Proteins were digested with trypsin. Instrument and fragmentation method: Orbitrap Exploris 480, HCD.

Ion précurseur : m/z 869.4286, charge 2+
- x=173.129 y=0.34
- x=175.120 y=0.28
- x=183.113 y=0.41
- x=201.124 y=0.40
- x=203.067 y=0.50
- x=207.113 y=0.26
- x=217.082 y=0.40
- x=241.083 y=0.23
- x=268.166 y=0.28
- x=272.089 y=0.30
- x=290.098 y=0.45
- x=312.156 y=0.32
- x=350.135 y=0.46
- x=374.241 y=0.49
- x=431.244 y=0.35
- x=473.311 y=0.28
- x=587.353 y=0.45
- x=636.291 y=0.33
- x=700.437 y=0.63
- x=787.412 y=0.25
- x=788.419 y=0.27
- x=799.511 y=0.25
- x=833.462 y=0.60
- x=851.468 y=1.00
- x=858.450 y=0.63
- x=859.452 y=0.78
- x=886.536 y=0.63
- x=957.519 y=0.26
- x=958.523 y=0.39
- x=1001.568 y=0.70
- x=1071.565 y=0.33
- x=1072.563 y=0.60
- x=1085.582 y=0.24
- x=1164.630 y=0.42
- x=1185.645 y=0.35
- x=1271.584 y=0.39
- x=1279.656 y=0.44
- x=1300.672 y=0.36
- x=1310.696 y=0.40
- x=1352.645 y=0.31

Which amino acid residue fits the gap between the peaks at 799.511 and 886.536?
A difference of 87.025 is observed; it matches serine (S), residue mass 87.032.

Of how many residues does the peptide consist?
Peptide length = 15 residues.

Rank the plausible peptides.
LSEEDYDSVLNVNLK, 99%

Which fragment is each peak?
y9 at 1001.568, y6 at 700.437, y8 at 886.536, y3 at 374.241, y5 at 587.353, y11 at 1279.656, y10 at 1164.630, b2-H2O at 183.113, b2 at 201.124, a2 at 173.129, b3-H2O at 312.156, y4 at 473.311, y7 at 799.511
Likely also present: SDSFDLNVALQDHFK, 2+, precursor 868.42. Ions: b2 at 203.067, b3 at 290.098, y3 at 431.244, y6 at 787.412, y7 at 858.450, y8 at 957.519, y9 at 1071.565